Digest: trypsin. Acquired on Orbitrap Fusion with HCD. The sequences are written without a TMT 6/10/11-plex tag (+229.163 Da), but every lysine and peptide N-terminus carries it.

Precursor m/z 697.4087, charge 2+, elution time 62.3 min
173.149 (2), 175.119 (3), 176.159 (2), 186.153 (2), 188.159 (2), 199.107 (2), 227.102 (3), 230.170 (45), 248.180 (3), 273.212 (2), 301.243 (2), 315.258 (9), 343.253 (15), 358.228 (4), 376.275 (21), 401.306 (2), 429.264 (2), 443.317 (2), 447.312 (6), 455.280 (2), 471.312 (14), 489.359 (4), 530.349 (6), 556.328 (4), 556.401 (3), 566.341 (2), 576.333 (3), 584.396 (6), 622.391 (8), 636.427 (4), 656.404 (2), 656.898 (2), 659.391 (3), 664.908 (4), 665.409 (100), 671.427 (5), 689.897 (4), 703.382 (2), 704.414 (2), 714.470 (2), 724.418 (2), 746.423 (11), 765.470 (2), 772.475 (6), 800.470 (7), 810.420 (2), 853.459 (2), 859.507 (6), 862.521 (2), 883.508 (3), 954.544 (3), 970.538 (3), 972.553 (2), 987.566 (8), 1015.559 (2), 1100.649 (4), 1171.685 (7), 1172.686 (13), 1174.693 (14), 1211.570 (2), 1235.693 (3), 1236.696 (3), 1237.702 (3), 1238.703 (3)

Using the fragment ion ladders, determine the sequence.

Precursor m/z 697.4087, charge 2+, neutral mass 1392.803 Da.

y ions read from the C-terminal end; the starting point is water plus a proton (19.018):
y1 376.275: +357.257 = K(+229.16)
y2 447.312: +71.037 = A
y 810.420: +363.108 = a gap that this step does not resolve
Step from the last y ion to MH+: 583.39 = a gap that this step does not resolve

b series, N-terminal residue first, counted from a proton (1.007):
b1 343.253: +342.246 = L/I with the terminal +229.16
b2 471.312: +128.059 = Q
b3 584.396: +113.084 = L/I
b4 671.427: +87.031 = S
b5 800.470: +129.043 = E
Remainder from the last b ion to MH+ minus water: 575.33 = a gap that this step does not resolve

The complement of y 447.312 lies 147.04 from b 800.470: M(+15.99)

The matching peptide is LQLSEM(+15.99)AK; 1392.805 Da is its calculated mass. The ladders do not distinguish L from I.

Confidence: 0.99
Ion assignments: {"prec-CH4SO^2+": 665.409, "cleaved tag": 230.170, "y1": 376.275, "b1": 343.253, "b2": 471.312, "y5-CH4SO": 746.423, "a1": 315.258, "y7-CH4SO": 987.566, "b5": 800.470, "b3": 584.396, "y6-CH4SO": 859.507, "y3-CH4SO": 530.349, "y2": 447.312, "a5": 772.475, "b4": 671.427, "b6-CH4SO": 883.508, "a3": 556.401, "y3-H2O": 576.333, "y4-CH4SO": 659.391, "b7-CH4SO": 954.544, "a2": 443.317, "y5": 810.420}